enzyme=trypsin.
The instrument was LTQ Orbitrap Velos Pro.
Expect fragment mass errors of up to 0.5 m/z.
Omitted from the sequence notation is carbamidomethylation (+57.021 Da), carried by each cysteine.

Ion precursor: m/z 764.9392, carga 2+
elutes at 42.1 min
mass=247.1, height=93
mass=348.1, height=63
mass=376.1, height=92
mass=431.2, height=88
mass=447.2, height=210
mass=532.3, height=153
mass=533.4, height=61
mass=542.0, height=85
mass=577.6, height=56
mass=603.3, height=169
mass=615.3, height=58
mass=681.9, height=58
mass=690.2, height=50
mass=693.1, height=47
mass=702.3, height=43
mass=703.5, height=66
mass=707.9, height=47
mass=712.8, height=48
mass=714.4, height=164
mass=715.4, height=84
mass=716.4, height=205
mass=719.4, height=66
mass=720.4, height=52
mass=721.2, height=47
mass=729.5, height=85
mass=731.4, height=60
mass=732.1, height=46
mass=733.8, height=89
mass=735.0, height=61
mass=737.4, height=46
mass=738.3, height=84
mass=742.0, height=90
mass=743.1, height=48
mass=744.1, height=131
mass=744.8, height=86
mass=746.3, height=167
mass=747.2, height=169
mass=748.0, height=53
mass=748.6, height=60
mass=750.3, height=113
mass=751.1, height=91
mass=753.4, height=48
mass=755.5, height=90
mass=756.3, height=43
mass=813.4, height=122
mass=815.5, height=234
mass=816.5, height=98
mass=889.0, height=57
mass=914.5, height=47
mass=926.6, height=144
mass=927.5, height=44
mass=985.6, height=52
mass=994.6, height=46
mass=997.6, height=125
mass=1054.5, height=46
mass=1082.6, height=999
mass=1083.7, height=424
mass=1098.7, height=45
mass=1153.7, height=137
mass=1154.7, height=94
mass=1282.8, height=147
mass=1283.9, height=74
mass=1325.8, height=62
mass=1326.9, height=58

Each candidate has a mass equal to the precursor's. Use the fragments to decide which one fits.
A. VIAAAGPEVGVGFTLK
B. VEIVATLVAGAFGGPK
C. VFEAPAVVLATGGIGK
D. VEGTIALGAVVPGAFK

Answer: C

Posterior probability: 99%
Assignments:
- y5, 431.2
- y6, 532.3
- y7, 603.3
- y8, 716.4
- y9, 815.5
- y10, 914.5
- y11, 985.6
- y12, 1082.6
- y12++, 542.0
- y13, 1153.7
- y13++, 577.6
- y14, 1282.8
- b2, 247.1
- b3, 376.1
- b4, 447.2
- b6, 615.3
- b7, 714.4
- b8, 813.4
- b9, 926.6
- b10, 997.6
- b11, 1098.7
- b14, 1325.8
- a3, 348.1
- y6 isotope, 533.4
- y9 isotope, 816.5
- b9 isotope, 927.5
- y12 isotope, 1083.7
- y13 isotope, 1154.7
- y14 isotope, 1283.9
- b14 isotope, 1326.9